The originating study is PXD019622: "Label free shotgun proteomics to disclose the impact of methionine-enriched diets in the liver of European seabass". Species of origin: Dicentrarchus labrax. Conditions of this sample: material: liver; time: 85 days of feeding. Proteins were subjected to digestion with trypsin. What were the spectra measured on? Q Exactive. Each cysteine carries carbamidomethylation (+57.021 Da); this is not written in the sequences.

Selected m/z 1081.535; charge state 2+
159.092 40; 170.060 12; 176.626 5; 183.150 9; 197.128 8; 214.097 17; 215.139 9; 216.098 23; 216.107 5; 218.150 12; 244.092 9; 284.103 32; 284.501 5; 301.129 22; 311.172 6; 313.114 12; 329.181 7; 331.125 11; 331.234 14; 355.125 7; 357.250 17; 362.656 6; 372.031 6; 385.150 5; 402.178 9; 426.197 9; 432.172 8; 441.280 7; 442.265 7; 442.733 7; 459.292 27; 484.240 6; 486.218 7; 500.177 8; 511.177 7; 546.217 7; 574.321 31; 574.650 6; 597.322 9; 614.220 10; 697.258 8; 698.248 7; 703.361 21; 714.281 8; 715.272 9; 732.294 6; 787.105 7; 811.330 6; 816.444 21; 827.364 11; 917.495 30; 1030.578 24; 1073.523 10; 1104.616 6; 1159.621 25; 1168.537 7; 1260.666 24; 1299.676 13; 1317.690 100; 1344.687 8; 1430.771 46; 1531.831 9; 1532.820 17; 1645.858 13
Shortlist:
* WNTDNTLGTEITLEDQLAK [high, 99%]
Modified residues: none; Theoretical neutral mass: 2161.0539 Da; Share of listed intensity explained: 76%; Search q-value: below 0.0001; Observed mass: 2161.055 Da
Assigned peaks: 159.092 -> W immonium; 197.128 -> internal-TL-H2O; 215.139 -> internal-TL; 216.098 -> internal-NT; 218.150 -> y2; 244.092 -> internal-DQ; 284.103 -> b2-NH3; 301.129 -> b2; 311.172 -> internal-NTL-H2O; 313.114 -> internal-NTD-H2O; 329.181 -> internal-NTL; 331.125 -> internal-NTD; 331.234 -> y3; 385.150 -> b3-NH3; 402.178 -> b3; 432.172 -> internal-TDNT; 441.280 -> y4-H2O; 442.265 -> y4-NH3; 459.292 -> y4; 486.218 -> internal-LEDQ; 500.177 -> b4-NH3; 574.321 -> y5; 614.220 -> b5-NH3; 703.361 -> y6; 714.281 -> b6-H2O; 715.272 -> b6-NH3; 732.294 -> b6; 816.444 -> y7; 827.364 -> b7-H2O; 917.495 -> y8; 1030.578 -> y9; 1159.621 -> y10; 1260.666 -> y11; 1299.676 -> y12-H2O; 1317.690 -> y12; 1430.771 -> y13; 1531.831 -> y14; 1645.858 -> y15